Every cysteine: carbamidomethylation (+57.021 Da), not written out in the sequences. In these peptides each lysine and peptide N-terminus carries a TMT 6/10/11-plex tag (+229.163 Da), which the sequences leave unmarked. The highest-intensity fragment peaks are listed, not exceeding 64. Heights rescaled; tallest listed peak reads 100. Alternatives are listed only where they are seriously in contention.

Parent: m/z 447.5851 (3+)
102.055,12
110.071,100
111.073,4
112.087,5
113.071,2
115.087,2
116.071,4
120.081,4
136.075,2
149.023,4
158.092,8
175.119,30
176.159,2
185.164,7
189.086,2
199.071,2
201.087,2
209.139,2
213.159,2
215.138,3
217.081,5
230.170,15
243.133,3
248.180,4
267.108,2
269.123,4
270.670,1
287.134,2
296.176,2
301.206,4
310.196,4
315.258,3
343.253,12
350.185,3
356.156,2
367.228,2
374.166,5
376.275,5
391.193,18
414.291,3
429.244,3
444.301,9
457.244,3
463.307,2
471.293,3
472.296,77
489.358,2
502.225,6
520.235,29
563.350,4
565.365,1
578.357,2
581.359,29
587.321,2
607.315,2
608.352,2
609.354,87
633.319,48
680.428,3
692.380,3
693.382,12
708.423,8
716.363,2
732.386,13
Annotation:
  175.119 y(1) +R
  391.193 y(3) +SE
  520.235 y(4) +E
  633.319 y(5) +I
  732.386 y(6) +V
  343.253 b(1) +L
  472.296 b(2) +E
  609.354 b(3) +H
  708.423 b(4) +V
  158.092 y(1)-NH3
  287.134 y(2)-NH3
  374.166 y(3)-NH3
  502.225 y(4)-H2O
  296.176 b(3)-H2O^2
  315.258 a(1)
  444.301 a(2)
  581.359 a(3)
  680.428 a(4)
  185.164 int VI-CO
  189.086 int ES-CO
  199.071 int ES-H2O
  213.159 int VI
  215.138 int IE-CO
  217.081 int ES
  243.133 int IE
  267.108 int EH
  102.055 Imm-E
  110.071 Imm-H
  112.087 Imm-R-NH3
  230.170 cleaved tag
  111.073 Imm-H isotope
ID: LEHVIESER
Chance of being right: 0.99
Close rivals: none
Mods: only the fixed ones
Elemental formula: C55[13C]4H98N15[15N]O19
Calculated monoisotopic mass: 1339.7299 Da
Error: +2.7 ppm
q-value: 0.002
Protein: Activator 1 subunit 5 (NEMVEDRAFT_v1g166542, A7S523)
Taxon: Nematostella vectensis
Observed mass: 1339.733 Da

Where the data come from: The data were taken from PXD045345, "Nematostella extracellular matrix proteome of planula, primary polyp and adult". Sample from Nematostella vectensis. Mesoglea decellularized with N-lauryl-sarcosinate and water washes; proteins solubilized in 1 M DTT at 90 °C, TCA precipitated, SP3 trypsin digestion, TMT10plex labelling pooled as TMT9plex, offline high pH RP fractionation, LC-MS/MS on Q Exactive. Peptides were produced with trypsin as the protease. The mass spectrometer used for acquisition was Q Exactive.